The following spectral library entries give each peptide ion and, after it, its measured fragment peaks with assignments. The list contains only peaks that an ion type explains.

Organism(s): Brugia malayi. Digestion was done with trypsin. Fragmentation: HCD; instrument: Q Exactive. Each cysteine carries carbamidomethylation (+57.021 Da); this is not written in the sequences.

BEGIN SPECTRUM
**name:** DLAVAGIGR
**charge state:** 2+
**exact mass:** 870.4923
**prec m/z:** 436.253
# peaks
112.087 <3> <imm(R-NH3)>;
143.118 <19> <internal AV-CO>;
157.133 <1> <internal LA-CO>;
158.092 <10> <y1-NH3>;
171.112 <11> <internal AV>;
175.119 <13> <y1>;
185.128 <1> <internal LA>;
201.123 <100> <a2>;
215.113 <11> <y2-NH3>;
228.134 <6> <internal VAG>;
229.118 <45> <b2>;
232.140 <5> <y2>;
242.149 <2> <internal AVA>;
299.171 <4> <internal AVAG>;
300.155 <20> <b3>;
328.197 <2> <y3-NH3>;
345.224 <2> <y3>;
385.219 <2> <y4-NH3>;
399.222 <2> <b4>;
402.245 <18> <y4>;
456.255 <2> <y5-NH3>;
473.282 <46> <y5>;
572.350 <23> <y6>;
643.387 <29> <y7>
END SPECTRUM
Reliability: 99%

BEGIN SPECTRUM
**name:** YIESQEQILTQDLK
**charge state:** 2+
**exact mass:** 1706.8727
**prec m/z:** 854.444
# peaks
101.071 <12> <imm(Q)>;
102.055 <4> <imm(E)>;
129.102 <11> <y1-H2O>;
130.086 <10> <y1-NH3>;
136.075 <100> <imm(Y)>;
147.112 <16> <y1>;
187.143 <2> <internal LT-CO>;
189.086 <3> <internal ES-CO>;
197.128 <5> <internal LT-H2O>;
198.086 <5> <internal SQ-H2O>;
199.071 <8> <internal ES-H2O>;
199.180 <10> <internal IL-CO>;
212.102 <5> <internal TQ-H2O>;
214.154 <3> <internal QI-CO>;
215.138 <5> <internal LT>;
216.097 <11> <internal SQ>;
217.081 <5> <internal ES>;
227.175 <8> <internal IL>;
230.113 <6> <internal TQ>;
240.097 <11> <internal QE-H2O>;
242.149 <4> <internal QI>;
243.134 <5> <internal IE>;
244.092 <6> <internal QD>;
249.159 <76> <a2>;
258.108 <11> <internal QE>;
260.196 <15> <y2>;
277.154 <22> <b2>;
327.129 <9> <internal ESQ-H2O>;
345.139 <17> <internal ESQ>;
357.176 <2> <internal QDL>;
368.155 <3> <internal QEQ-H2O>;
375.222 <6> <y3>;
386.166 <4> <internal QEQ>;
406.196 <9> <b3>;
458.223 <7> <internal IESQ>;
473.196 <3> <internal SQEQ>;
485.270 <2> <y4-H2O>;
486.255 <3> <y4-NH3>;
503.281 <7> <y4>;
604.328 <23> <y5>;
621.283 <3> <b5>;
716.369 <2> <y12(2+)>;
717.411 <21> <y6>;
750.327 <3> <b6>;
830.494 <11> <y7>;
845.928 <4> <prec-NH3(2+)>;
941.522 <3> <y8-NH3>;
958.556 <7> <y8>;
991.469 <3> <b8>;
1087.598 <12> <y9>;
1215.649 <3> <y10>;
1302.685 <10> <y11>;
1414.705 <2> <y12-NH3>;
1431.726 <10> <y12>
END SPECTRUM
Reliability: 99%

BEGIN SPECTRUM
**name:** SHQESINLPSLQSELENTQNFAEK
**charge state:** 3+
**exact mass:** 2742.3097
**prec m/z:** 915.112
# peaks
101.071 <10> <imm(Q)>;
102.055 <8> <imm(E)>;
110.071 <12> <imm(H)>;
120.081 <11> <imm(F)>;
129.102 <14> <y1-H2O>;
130.086 <24> <y1-NH3>;
147.112 <8> <y1>;
157.097 <7> <internal PS-CO>;
167.081 <34> <internal PS-H2O>;
173.128 <7> <internal SI-CO>;
185.091 <15> <internal PS>;
198.086 <12> <internal QS-H2O>;
201.123 <7> <internal SI>;
216.097 <9> <internal QS>;
217.081 <8> <internal ES>;
225.097 <58> <b2>;
242.150 <7> <internal LQ>;
258.144 <9> <y2-H2O>;
347.191 <26> <y3>;
353.156 <14> <b3>;
426.233 <32> <internal PSLQ>;
464.182 <8> <b4-H2O>;
482.199 <26> <b4>;
494.258 <13> <y4>;
608.300 <26> <y5>;
664.302 <13> <b6-H2O>;
711.350 <10> <b13(2+)>;
796.350 <31> <b7>;
837.407 <10> <y7>;
896.933 <10> <b16(2+)>;
909.438 <100> <b8>;
917.935 <28> <y16(2+)>;
918.442 <35> <y16(2+) iso1>;
951.445 <27> <y8>;
1080.490 <33> <y9>;
1193.581 <9> <y10>
END SPECTRUM
Reliability: 99%

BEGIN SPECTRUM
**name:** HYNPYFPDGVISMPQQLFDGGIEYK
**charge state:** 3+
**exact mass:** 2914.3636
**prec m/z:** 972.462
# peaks
101.071 <31> <imm(Q)>;
102.055 <13> <imm(E)>;
104.053 <48> <imm(M)>;
110.072 <81> <imm(H)>;
120.081 <86> <imm(F)>;
129.102 <51> <y1-H2O>;
130.087 <30> <y1-NH3>;
136.076 <72> <imm(Y)>;
143.118 <14> <internal GI-CO>;
147.113 <37> <y1>;
171.113 <14> <internal GI>;
183.113 <14> <internal IS-H2O>;
185.092 <14> <internal PD-CO>;
198.124 <21> <internal PQ-CO>;
201.124 <18> <internal IS>;
211.108 <13> <y3-H2O(2+)>;
212.103 <15> <internal NP>;
213.087 <56> <internal PD>;
215.139 <22> <internal IE-CO>;
226.119 <65> <internal PQ>;
228.134 <13> <internal GGI>;
230.078 <13> <internal DGG>;
233.128 <23> <internal PY-CO>;
243.134 <12> <internal IE>;
257.125 <12> <internal QQ>;
261.123 <17> <internal PY>;
263.104 <12> <internal FD>;
270.108 <70> <internal PDG>;
273.134 <13> <a2>;
301.129 <37> <b2>;
310.175 <39> <y2>;
354.177 <49> <internal PQQ>;
369.176 <24> <internal PDGV>;
375.165 <13> <internal YNP>;
397.162 <73> <b3-H2O>;
415.172 <39> <b3>;
421.207 <23> <y3-H2O>;
439.217 <19> <y3>;
467.260 <11> <internal PQQL>;
546.231 <13> <b9(2+)>;
595.766 <24> <b10(2+)>;
652.308 <13> <b11(2+)>;
666.346 <33> <y6>;
675.286 <24> <b5>;
686.820 <28> <b12-H2O(2+)>;
697.850 <72> <y12(2+)>;
781.369 <29> <y7>;
822.356 <100> <b6>;
928.437 <34> <y8>;
1034.435 <13> <b8>;
1041.519 <21> <y9>;
1091.453 <24> <b9>;
1169.579 <14> <y10>;
1190.530 <41> <b10>;
1394.692 <72> <y12>;
1521.671 <20> <b13>
END SPECTRUM
Reliability: 99%

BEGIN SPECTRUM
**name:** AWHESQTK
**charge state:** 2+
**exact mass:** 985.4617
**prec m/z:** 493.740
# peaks
101.071 <10> <imm(Q)>;
102.055 <11> <imm(E)>;
110.071 <87> <imm(H)>;
129.102 <100> <y1-H2O>;
130.086 <30> <y1-NH3>;
147.112 <32> <y1>;
159.091 <15> <imm(W)>;
230.128 <15> <a2>;
248.159 <14> <y2>;
258.123 <6> <b2>;
365.178 <33> <y6(2+)>;
395.182 <6> <b3>;
458.219 <6> <y7(2+)>;
463.249 <10> <y4>;
592.290 <11> <y5>;
729.350 <18> <y6>
END SPECTRUM
Reliability: 98%